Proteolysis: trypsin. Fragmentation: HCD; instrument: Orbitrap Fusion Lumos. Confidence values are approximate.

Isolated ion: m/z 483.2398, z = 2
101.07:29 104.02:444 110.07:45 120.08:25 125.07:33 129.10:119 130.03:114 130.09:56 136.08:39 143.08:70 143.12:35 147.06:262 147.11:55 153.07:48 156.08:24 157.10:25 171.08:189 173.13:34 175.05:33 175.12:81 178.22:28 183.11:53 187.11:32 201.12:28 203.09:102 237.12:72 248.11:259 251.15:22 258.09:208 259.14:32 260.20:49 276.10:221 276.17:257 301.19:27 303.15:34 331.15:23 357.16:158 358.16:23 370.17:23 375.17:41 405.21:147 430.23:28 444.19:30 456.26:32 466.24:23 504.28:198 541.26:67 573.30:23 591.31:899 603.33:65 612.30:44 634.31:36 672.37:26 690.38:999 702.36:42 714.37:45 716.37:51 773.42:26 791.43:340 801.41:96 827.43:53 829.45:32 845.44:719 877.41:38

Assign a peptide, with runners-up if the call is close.
  C(pam)TVSVETR - 90%

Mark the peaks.
* 690.38 = y6
* 591.31 = y5
* 791.43 = y7
* 147.06 = a1
* 248.11 = a2
* 276.17 = y2
* 276.10 = b2
* 258.09 = b2-H2O
* 504.28 = y4
* 357.16 = b3-H2O
* 405.21 = y3
* 175.12 = y1
* 183.11 = internal-TV-H2O
* 375.17 = b3
* 173.13 = internal-TV-CO
* 259.14 = y2-NH3
* 187.11 = internal-VS
* 444.19 = b4-H2O
* 201.12 = internal-TV
* 773.42 = y7-H2O
* 672.37 = y6-H2O
* 573.30 = y5-H2O

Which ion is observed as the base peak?
The m/z 690.38 peak is y6, meaning the last 6 residues (VSVETR), charge 1+.

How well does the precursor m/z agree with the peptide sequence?
The computed m/z is 483.2397; the error is therefore +0.3 ppm.